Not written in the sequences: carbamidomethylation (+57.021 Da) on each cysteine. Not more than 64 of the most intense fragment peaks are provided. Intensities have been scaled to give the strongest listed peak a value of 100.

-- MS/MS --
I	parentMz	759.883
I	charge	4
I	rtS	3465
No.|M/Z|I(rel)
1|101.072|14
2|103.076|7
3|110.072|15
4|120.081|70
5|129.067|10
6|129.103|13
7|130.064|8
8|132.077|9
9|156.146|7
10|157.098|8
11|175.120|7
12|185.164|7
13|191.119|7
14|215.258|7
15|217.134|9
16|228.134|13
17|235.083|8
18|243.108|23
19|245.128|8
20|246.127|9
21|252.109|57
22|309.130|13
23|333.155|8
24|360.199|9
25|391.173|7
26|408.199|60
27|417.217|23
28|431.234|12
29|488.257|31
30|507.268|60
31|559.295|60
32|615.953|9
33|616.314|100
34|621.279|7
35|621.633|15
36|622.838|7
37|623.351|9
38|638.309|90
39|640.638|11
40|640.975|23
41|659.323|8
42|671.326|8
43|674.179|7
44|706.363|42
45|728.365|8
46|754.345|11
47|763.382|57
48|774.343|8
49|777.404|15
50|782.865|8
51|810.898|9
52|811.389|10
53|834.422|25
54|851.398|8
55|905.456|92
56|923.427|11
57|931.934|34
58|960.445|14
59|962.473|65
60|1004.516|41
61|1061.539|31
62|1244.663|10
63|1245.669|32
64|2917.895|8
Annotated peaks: no assignments
Likeliest peptide: unassigned
Observed mass: 3035.503 Da

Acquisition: Sample species: Homo sapiens. Experimental condition: run type: fraction series; material: kidney cortex biopsy, pooled; fraction: gel slice 13. The proteins had been digested by trypsin. For these measurements the instrument was Q Exactive HF.